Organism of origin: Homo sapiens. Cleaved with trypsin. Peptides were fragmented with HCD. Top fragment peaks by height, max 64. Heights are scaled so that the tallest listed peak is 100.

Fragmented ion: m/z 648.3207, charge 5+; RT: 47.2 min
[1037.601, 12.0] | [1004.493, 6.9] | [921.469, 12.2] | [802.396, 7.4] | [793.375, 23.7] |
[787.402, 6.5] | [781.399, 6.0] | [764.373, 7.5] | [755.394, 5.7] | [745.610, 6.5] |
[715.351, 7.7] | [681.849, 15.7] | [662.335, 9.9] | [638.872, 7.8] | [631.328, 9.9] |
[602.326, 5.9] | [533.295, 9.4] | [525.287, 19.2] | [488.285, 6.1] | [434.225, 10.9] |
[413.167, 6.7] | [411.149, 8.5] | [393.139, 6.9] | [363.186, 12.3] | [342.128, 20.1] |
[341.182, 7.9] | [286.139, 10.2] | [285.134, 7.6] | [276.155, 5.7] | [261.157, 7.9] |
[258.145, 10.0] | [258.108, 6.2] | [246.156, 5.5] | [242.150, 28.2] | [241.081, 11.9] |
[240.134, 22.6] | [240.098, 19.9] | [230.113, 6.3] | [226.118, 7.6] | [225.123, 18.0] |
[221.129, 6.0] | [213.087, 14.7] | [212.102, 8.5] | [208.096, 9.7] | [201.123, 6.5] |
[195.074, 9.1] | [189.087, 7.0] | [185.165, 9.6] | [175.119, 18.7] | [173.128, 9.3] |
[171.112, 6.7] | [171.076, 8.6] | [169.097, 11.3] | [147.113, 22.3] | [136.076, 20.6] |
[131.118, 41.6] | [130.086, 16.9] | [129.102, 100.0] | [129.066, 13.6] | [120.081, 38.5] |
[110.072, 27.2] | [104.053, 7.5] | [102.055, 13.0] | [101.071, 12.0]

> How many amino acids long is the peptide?
28 amino acid residues.

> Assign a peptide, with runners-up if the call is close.
#1 LQQESTFLFHGNKTEDTPDKKMEVASEK | high

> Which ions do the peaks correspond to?
  129.10 y1-H2O
  120.08 immonium F
  242.15 b2
  110.07 immonium H
  793.38 y7
  147.11 y1
  525.29 y9++
  225.12 b2-NH3
  130.09 y1-NH3
  681.85 y12++
  102.06 immonium E
  363.19 y3
  921.47 y8
  101.07 immonium Q
  434.23 y4
  258.15 y2-H2O
  662.34 y6
  631.33 y11++
  533.30 y5
  341.18 PDK internal
  715.35 y19+++
  104.05 immonium M
  764.37 y20+++
  276.16 y2

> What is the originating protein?
Nuclear pore complex protein Nup50 (NUP50, Q9UKX7), residues 230 to 257.